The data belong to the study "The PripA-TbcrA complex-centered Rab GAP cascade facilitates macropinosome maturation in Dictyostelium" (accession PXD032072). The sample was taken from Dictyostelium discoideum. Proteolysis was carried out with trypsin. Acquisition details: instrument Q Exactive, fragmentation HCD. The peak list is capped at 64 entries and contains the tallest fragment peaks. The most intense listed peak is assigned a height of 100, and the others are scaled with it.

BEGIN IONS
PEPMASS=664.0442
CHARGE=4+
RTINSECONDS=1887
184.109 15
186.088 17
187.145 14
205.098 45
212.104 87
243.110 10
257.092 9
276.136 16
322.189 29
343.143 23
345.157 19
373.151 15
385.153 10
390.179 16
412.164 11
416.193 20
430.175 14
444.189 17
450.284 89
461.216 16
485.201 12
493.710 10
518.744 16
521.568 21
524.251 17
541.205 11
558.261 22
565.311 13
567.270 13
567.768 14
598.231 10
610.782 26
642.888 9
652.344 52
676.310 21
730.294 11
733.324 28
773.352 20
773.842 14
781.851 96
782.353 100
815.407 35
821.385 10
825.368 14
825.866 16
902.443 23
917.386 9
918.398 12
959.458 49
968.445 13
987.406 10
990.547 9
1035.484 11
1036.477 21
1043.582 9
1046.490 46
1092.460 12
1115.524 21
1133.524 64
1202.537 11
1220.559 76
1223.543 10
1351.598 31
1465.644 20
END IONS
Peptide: FGANANGNGNSSPNMSSSGSYSDFRK
Certainty: 99%
Other candidates: none
Chemical formula: C108H161N35O42S
Theoretical neutral mass: 2652.1259 Da
Precursor mass error: +8.2 ppm
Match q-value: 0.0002
Species: Dictyostelium discoideum
Neutral mass: 2652.148 Da
Matched peaks:
782.353	y14^2+ isotope
781.851	y14^2+
450.284	y3
212.104	PN internal
1220.559	y11
1133.524	y10
652.344	y5
959.458	y8
1046.490	y9
205.098	b2
815.407	y6
1351.598	y12
733.324	y13^2+
610.782	y11^2+
343.143	PNM internal
902.443	y7
558.261	y10-H2O^2+
1115.524	y10-H2O
676.310	y12^2+
521.568	y14^3+
1465.644	y13
186.088	AN internal
444.189	b5-NH3
825.866	y15^2+ isotope
390.179	b4
276.136	b3
461.216	b5
373.151	b4-NH3
184.109	PN-CO internal
825.368	y15^2+
567.768	y10^2+ isotope
430.175	SPNM internal
567.270	y10^2+
565.311	y4
1202.537	y11-H2O
243.110	GAN internal
917.386	b10